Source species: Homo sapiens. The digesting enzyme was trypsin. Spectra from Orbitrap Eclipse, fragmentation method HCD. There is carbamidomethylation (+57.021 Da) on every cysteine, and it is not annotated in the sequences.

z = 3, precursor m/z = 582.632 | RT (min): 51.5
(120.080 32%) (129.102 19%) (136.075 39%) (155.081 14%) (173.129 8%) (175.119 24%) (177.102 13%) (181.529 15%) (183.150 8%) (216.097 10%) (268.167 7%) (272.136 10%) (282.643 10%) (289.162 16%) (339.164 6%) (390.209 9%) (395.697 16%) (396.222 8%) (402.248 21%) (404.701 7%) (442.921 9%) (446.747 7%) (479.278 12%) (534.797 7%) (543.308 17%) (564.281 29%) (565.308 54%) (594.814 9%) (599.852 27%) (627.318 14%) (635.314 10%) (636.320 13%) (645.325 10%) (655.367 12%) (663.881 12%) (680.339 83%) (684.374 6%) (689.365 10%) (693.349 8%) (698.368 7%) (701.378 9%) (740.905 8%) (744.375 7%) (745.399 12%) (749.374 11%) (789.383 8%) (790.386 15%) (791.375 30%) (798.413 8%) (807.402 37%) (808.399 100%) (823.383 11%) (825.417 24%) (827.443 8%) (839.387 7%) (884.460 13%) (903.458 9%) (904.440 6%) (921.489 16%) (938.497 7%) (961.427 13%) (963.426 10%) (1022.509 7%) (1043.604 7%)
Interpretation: GPIQSSGPTIQDYLNR
Conf.: probable
Runners-up: -
Mods: none; Elemental formula: C75H120N22O26; Explained intensity: 56%; Observed mass: 1744.874 Da
Annotated peaks:
(120.080 32%)(none) (129.102 19%)(none) (136.075 39%)(Imm-Y) (155.081 14%)(b2) (173.129 8%)(none) (175.119 24%)(y1) (177.102 13%)(none) (181.529 15%)(none) (183.150 8%)(none) (216.097 10%)(QS internal) (268.167 7%)(b3) (272.136 10%)(y2-NH3) (282.643 10%)(none) (289.162 16%)(y2) (339.164 6%)(none) (390.209 9%)(none) (395.697 16%)(y6-H2O²⁺) (396.222 8%)(b4) (402.248 21%)(y3) (404.701 7%)(y6²⁺) (442.921 9%)(none) (446.747 7%)(none) (479.278 12%)(none) (534.797 7%)(none) (543.308 17%)(none) (564.281 29%)(none) (565.308 54%)(y4) (594.814 9%)(none) (599.852 27%)(none) (627.318 14%)(b7) (635.314 10%)(none) (636.320 13%)(none) (645.325 10%)(none) (655.367 12%)(none) (663.881 12%)(none) (680.339 83%)(y5) (684.374 6%)(none) (689.365 10%)(none) (693.349 8%)(none) (698.368 7%)(none) (701.378 9%)(none) (740.905 8%)(none) (744.375 7%)(none) (745.399 12%)(none) (749.374 11%)(none) (789.383 8%)(none) (790.386 15%)(y6-H2O) (791.375 30%)(y6-NH3) (798.413 8%)(none) (807.402 37%)(b9-H2O) (808.399 100%)(y6) (823.383 11%)(none) (825.417 24%)(b9) (827.443 8%)(none) (839.387 7%)(none) (884.460 13%)(none) (903.458 9%)(y7-H2O) (904.440 6%)(y7-NH3) (921.489 16%)(y7) (938.497 7%)(b10) (961.427 13%)(none) (963.426 10%)(none) (1022.509 7%)(y8) (1043.604 7%)(none)